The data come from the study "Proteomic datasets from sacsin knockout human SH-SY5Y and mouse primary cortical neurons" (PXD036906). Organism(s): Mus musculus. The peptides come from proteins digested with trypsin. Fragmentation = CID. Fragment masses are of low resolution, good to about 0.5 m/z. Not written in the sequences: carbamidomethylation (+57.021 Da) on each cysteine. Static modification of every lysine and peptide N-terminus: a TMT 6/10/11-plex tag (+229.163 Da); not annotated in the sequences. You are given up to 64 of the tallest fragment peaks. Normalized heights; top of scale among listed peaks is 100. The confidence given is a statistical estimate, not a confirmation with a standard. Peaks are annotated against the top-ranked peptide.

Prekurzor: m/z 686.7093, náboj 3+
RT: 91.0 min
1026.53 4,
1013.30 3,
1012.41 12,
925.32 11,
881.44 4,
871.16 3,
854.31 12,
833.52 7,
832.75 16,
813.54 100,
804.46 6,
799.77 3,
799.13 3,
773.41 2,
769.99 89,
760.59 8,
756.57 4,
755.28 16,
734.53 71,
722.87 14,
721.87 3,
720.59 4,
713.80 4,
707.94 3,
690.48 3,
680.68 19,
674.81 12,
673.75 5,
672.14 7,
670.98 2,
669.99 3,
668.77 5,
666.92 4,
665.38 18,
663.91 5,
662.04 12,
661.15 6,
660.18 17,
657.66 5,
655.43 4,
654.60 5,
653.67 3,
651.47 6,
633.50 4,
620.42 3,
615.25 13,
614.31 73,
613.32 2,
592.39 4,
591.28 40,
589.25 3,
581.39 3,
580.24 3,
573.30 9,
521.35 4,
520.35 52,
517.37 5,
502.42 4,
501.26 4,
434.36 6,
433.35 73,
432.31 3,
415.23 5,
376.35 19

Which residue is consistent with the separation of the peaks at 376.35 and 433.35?
Taking the difference yields 57.00, in agreement with glycine (G), residue mass 57.02.

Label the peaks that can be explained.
{"376.35": "y1 +K", "433.35": "y2 +G", "520.35": "y3 +S", "591.28": "y4 +A", "690.48": "y5 +V", "674.81": "y11 2+", "722.87": "y12 2+ +P", "501.26": "b3 +EAA", "614.31": "b4 +I", "881.44": "b7 +PGL", "734.53": "b12 2+", "769.99": "b13 2+ +A", "813.54": "b14 2+ +S", "573.30": "y4-H2O", "665.38": "y11-H2O 2+", "680.68": "prec-H2O 3+", "434.36": "y2 M+1", "521.35": "y3 M+1", "592.39": "y4 M+1", "615.25": "b4 M+1"}

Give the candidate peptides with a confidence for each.
- EAAIPGLNEDEVASGK	0.99

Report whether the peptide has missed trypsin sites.
No.